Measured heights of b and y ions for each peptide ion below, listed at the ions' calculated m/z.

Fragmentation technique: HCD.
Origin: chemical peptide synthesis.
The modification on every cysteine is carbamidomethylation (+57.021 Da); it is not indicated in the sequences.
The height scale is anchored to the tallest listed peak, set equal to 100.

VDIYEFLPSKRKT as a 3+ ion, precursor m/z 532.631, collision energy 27
120.0655 1 y1
215.1026 32 b2
248.1605 1 y2
328.1867 7 b3
358.7243 11 y6²⁺
404.2616 1 y3
415.2664 4 y7²⁺
488.8005 11 y8²⁺
491.2500 1 b4
532.3566 1 y4
553.3218 30 y9²⁺
619.3886 2 y5
620.2926 1 b5
634.8535 100 y10²⁺
691.3956 93 y11²⁺
716.4413 39 y6
748.9090 95 y12²⁺
767.3610 1 b6
829.5254 6 y7
976.5938 5 y8
1105.6365 3 y9
1268.6997 1 y10

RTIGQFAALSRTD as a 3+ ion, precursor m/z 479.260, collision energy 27
134.0448 1 y1
214.6344 1 b4²⁺
235.0925 2 y2
258.1561 1 b2
278.6637 10 b5²⁺
296.1585 7 y5²⁺
331.6770 3 y6²⁺
352.1979 16 b6²⁺
367.1956 2 y7²⁺
371.2401 6 b3
387.7165 18 b7²⁺
391.1936 6 y3
423.2350 4 b8²⁺
428.2616 10 b4
440.7298 2 y8²⁺
478.2256 60 y4
479.7771 1 b9²⁺
523.2931 1 b10²⁺
556.3202 85 b5
591.3097 59 y5
601.3436 4 b11²⁺
651.8675 2 b12²⁺
662.3468 100 y6
703.3886 55 b6
733.3839 30 y7
774.4257 21 b7
845.4628 19 b8
880.4523 6 y8

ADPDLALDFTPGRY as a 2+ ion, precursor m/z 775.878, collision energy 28
182.0812 1 y1
187.0713 9 b2
284.1241 3 b3
338.1823 2 y2
395.2037 6 y3
399.1510 15 b4
484.7455 1 y8²⁺
492.2565 100 y4
512.2351 52 b5
520.2640 1 y9²⁺
576.8060 1 y10²⁺
583.2722 50 b6
593.3042 34 y5
634.3195 1 y11²⁺
682.8459 100 y12²⁺
685.3409 1 b13²⁺
696.3563 19 b7
740.3594 28 y13²⁺
740.3726 28 y6
811.3832 5 b8
855.3995 41 y7
958.4517 4 b9
968.4836 38 y8
1039.5208 35 y9
1059.4993 7 b10
1152.6047 7 y10
1156.5521 1 b11
1267.6317 3 y11
1364.6844 1 y12

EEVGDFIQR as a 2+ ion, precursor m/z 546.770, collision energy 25
175.1190 11 y1
259.0925 32 b2
282.1686 1 y4²⁺
303.1775 23 y2
339.6821 1 y5²⁺
358.1609 5 b3
368.1928 2 y6²⁺
415.1823 1 b4
416.2616 22 y3
417.7271 33 y7²⁺
482.2484 1 y8²⁺
530.2093 1 b5
563.3300 35 y4
677.2777 1 b6
678.3569 21 y5
735.3784 100 y6
790.3618 1 b7
834.4468 47 y7
918.4203 1 b8
963.4894 1 y8

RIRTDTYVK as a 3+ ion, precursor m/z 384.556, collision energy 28
147.1128 40 y1
246.1812 5 y2
321.6877 52 b5²⁺
372.2116 47 b6²⁺
453.7432 100 b7²⁺
503.2774 52 b8²⁺
510.2922 6 y4
726.3668 4 y6
906.4792 7 b7

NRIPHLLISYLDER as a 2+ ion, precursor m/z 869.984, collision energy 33
175.1190 27 y1
271.1513 20 b2
304.1616 100 y2
384.2354 9 b3
422.7612 4 b7²⁺
479.3033 3 b8²⁺
678.3695 10 y11²⁺
695.3359 3 y5
731.4311 3 b6
895.4520 4 y7
957.5992 5 b8
1008.5360 5 y8
1121.6201 5 y9
1355.7318 23 y11
1435.8057 50 b12
1468.8158 5 y12

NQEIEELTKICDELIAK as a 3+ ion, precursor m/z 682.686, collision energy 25
147.1128 2 y1
218.1499 4 y2
243.1088 31 b2
331.2340 1 y3
372.1514 15 b3
424.7128 1 y7²⁺
444.3181 2 y4
481.2548 1 y8²⁺
485.2354 4 b4
543.2773 1 b9²⁺
545.3022 5 y9²⁺
573.3607 4 y5
595.8261 10 y10²⁺
614.2780 1 b5
652.3682 8 y11²⁺
688.3876 2 y6
716.8895 16 y12²⁺
743.3206 1 b6
781.4107 48 y13²⁺
837.9528 58 y14²⁺
848.4182 9 y7
902.4741 100 y15²⁺
957.4524 1 b8
961.5023 6 y8
966.5034 3 y16²⁺
1190.6449 2 y10

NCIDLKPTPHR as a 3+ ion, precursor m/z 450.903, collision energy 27
175.1190 8 y1
205.1190 3 y3²⁺
275.0808 27 b2
304.1692 14 y5²⁺
368.2166 10 y6²⁺
388.1649 4 b3
409.2306 32 y3
424.7587 17 y7²⁺
482.2722 46 y8²⁺
503.1919 9 b4
510.2783 3 y4
520.2657 1 b9²⁺
538.8142 54 y9²⁺
607.3311 100 y5
618.8295 19 y10²⁺
735.4260 4 y6

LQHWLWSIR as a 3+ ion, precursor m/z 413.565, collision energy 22
175.1190 6 y1
188.1212 4 y3²⁺
242.1499 3 b2
281.1608 12 y4²⁺
283.1477 4 b4²⁺
288.2030 9 y2
337.7029 2 y5²⁺
339.6897 9 b5²⁺
375.2350 95 y3
379.2088 15 b3
430.7425 2 y6²⁺
432.7294 15 b6²⁺
476.2454 2 b7²⁺
499.2720 18 y7²⁺
561.3143 100 y4
563.3013 14 y8²⁺
565.2881 23 b4
674.3984 8 y5
678.3722 27 b5
860.4777 8 y6

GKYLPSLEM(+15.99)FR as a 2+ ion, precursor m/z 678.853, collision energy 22
175.1190 1 y1
186.1237 15 b2
322.1874 1 y2
349.1870 12 b3
448.2207 6 y7²⁺
462.2711 48 b4
469.2228 1 y3
504.7628 3 y8²⁺
559.3239 1 b5
598.2654 2 y4
646.3559 1 b6
650.3419 1 y10²⁺
711.3494 1 y5
759.4399 1 b7
798.3815 3 y6
895.4342 100 y7
1008.5182 15 y8
1171.5817 20 y9